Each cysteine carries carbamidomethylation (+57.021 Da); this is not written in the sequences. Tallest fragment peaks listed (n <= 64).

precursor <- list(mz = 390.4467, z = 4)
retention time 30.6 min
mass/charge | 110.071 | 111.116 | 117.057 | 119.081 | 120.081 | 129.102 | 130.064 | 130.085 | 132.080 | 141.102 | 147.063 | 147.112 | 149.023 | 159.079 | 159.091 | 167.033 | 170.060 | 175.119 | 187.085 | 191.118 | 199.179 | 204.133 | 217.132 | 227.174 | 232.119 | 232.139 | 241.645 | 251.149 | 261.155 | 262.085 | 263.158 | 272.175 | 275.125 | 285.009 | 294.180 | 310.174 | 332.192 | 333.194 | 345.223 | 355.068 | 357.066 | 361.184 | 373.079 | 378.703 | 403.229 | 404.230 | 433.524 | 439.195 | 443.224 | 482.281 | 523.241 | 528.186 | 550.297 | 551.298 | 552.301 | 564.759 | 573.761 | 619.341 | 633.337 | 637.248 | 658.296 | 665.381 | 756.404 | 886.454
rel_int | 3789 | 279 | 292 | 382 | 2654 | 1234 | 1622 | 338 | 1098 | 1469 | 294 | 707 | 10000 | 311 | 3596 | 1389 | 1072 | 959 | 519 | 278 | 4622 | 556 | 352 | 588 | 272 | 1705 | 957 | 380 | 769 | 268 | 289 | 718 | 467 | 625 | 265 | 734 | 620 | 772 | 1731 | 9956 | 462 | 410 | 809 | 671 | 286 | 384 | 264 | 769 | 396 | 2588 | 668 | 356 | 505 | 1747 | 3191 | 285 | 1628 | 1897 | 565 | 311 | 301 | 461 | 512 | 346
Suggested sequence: ILWTCEHHHLGR
Match confidence: high
Also possible: -
PTMs: only the fixed ones; Formula: C69H103N23O17S; Share of listed intensity explained: 36%; Species: Nitrospira moscoviensis; Order not shown by the fragments: none
Peak labels: [(110.07, "immonium H"), (159.09, "immonium W"), (175.12, "y1+"), (199.18, "a2+"), (227.17, "b2+"), (232.14, "y2+"), (241.65, "y4++"), (310.17, "y5++"), (345.22, "y3+"), (378.70, "y6++"), (443.22, "y7++"), (482.28, "y4+"), (523.24, "y8++"), (528.19, "internal-TCEH"), (564.76, "y9-H2O++"), (573.76, "y9++"), (619.34, "y5+"), (658.30, "y10-NH3++"), (756.40, "y6+")]

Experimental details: The material is from Nitrospira moscoviensis. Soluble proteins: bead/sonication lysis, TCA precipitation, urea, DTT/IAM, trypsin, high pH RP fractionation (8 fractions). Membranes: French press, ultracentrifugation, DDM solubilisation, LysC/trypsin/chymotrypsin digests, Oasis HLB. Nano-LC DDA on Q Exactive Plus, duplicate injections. Sample details: run type: fraction series; strain: M-1; genome: NZ_CP011801.1; material: cells; medium: NOB mineral salts medium with nitrite; setting: membrane bioreactor, steady state; extract: soluble protein fraction, high pH reversed-phase fractionated; fraction: high pH fraction 6. Protease: trypsin.